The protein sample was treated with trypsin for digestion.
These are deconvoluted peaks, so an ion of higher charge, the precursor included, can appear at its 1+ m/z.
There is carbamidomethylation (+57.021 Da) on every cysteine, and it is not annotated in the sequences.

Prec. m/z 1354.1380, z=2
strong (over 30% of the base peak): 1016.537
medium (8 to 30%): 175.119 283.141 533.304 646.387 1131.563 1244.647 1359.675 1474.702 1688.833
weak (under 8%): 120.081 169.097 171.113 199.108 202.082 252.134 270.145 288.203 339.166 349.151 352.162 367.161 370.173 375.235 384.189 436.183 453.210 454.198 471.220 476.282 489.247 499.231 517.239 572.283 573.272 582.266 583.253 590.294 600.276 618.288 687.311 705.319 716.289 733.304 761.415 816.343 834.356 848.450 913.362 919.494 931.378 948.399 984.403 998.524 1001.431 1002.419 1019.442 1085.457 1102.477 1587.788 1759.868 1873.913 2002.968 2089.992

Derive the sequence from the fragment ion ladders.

The precursor ion at m/z 1354.1380 carries charge 2+, so its neutral mass is 2706.261 Da.

y series, read from the C-terminus, starting from water plus a proton (19.018):
y1 175.119: +156.101 = R
y2 288.203: +113.084 = L/I
y3 375.235: +87.032 = S
y4 476.282: +101.047 = T
y5 533.304: +57.022 = G
y6 646.387: +113.083 = L/I
y7 761.415: +115.028 = D
y8 848.450: +87.035 = S
y10 1016.537: +168.087 = a gap consistent with A + P
y11 1131.563: +115.026 = D
y12 1244.647: +113.084 = L/I
y13 1359.675: +115.028 = D
y14 1474.702: +115.027 = D
y15 1587.788: +113.086 = L/I
y16 1688.833: +101.045 = T
y17 1759.868: +71.035 = A
y18 1873.913: +114.045 = N
y19 2002.968: +129.055 = E
y20 2089.992: +87.024 = S
From the final y ion to the whole peptide (MH+): 617.28 = a gap, not read here

Take a proton (1.007) as the start and read the b series from the N-terminus:
b2 199.108: +198.101 = a gap consistent with P + T
b3 270.145: +71.037 = A
b4 384.189: +114.044 = N
b5 471.220: +87.031 = S
b6 618.288: +147.068 = F
b7 705.319: +87.031 = S
b8 834.356: +129.037 = E
b9 948.399: +114.043 = N
b10 1019.442: +71.043 = A

That gives [198.101 Da]ANSFSENATLDDLD[168.087 Da]SDLGTSLR; these steps do not settle the rest. Each L may be isoleucine.

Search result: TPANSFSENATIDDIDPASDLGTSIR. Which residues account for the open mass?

The gap of 198.101 is TP, calculated 198.100.
The gap of 168.087 is PA, calculated 168.090.
Whole peptide: calculated 2706.262 Da, measured 2706.261.

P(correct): 99%
Peak labels:
F immonium 120.081
int PA 169.097
a2 171.113
y1 175.119
b2 199.108
int NS 202.082
b3-H2O 252.134
b3 270.145
int PAN 283.141
y2 288.203
int NSF 349.151
b4-NH3 367.161
int PANS 370.173
y3 375.235
b4 384.189
int NSFS 436.183
b5-H2O 453.210
b5 471.220
y4 476.282
int PANSF 517.239
y5 533.304
a6 590.294
b6-H2O 600.276
b6 618.288
y6 646.387
b7-H2O 687.311
b7 705.319
y7 761.415
b8 834.356
y8 848.450
b9-NH3 931.378
b9 948.399
y10-H2O 998.524
b10-H2O 1001.431
b10-NH3 1002.419
y10 1016.537
b10 1019.442
b11-H2O 1102.477
y11 1131.563
y12 1244.647
y13 1359.675
y14 1474.702
y15 1587.788
y16 1688.833
y17 1759.868
y18 1873.913
y19 2002.968
y20 2089.992